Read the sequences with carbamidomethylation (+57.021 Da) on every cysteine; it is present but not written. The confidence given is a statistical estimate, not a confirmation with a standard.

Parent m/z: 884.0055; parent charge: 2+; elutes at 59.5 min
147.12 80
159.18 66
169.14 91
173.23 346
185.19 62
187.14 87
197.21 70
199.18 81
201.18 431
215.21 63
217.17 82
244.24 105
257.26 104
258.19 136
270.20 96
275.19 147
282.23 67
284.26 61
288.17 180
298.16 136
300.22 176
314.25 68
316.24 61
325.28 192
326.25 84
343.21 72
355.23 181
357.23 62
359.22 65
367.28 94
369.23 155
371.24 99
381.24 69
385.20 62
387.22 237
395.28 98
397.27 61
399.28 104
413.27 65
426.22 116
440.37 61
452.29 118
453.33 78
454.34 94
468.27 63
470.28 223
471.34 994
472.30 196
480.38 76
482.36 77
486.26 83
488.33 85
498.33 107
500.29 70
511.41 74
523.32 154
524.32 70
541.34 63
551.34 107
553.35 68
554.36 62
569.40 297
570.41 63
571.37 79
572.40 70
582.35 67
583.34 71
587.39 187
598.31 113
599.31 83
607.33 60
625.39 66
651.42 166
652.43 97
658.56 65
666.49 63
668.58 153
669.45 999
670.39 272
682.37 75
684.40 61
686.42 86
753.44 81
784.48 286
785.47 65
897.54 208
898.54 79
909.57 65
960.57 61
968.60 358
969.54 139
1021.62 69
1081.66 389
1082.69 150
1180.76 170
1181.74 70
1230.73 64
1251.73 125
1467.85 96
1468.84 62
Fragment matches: y1 = 147.12, y2 = 275.19, y4 = 471.34, y5 = 572.40, y6 = 669.45, y7 = 784.48, y8 = 897.54, y9 = 968.60, y10 = 1081.66, y10^2 = 541.34, y11 = 1180.76, y12 = 1251.73, y14 = 1467.85, b2 = 201.18, b3 = 300.22, b4 = 387.22, b6 = 587.39, b7 = 686.42, y2-H2O = 257.26, y2-NH3 = 258.19, y3-NH3 = 357.23, y4-NH3 = 454.34, y6-H2O = 651.42, b3-H2O = 282.23, b4-H2O = 369.23, b5-H2O = 498.33, b6-H2O = 569.40, a2 = 173.23, a4 = 359.22, a5 = 488.33, a7 = 658.56, y4 M+1 = 472.30, b6-H2O M+1 = 570.41, y6 M+1 = 670.39, y7 M+1 = 785.47, y8 M+1 = 898.54, y9 M+1 = 969.54, y10 M+1 = 1082.69, y11 M+1 = 1181.74, y14 M+1 = 1468.84
First choice: TVVSEAVLALDPTPVQK [99%]
Mods: none | Chemical formula: C79H135N19O26 | Calculated monoisotopic mass: 1765.9826 Da | Share of listed intensity explained: 60% | Bond coverage: 14 of 16 | Precursor neutral mass: 1765.996 Da

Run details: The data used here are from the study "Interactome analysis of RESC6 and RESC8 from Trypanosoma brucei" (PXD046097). Source species: Trypanosoma brucei. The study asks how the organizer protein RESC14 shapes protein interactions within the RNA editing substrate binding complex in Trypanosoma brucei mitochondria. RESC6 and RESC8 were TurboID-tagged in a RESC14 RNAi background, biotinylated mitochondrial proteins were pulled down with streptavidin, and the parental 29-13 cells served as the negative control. The proteins had been digested by trypsin. The peptide ions were fragmented by HCD; the mass spectrometer was Orbitrap Fusion Lumos. Fragment masses are of low resolution, good to about 0.5 m/z.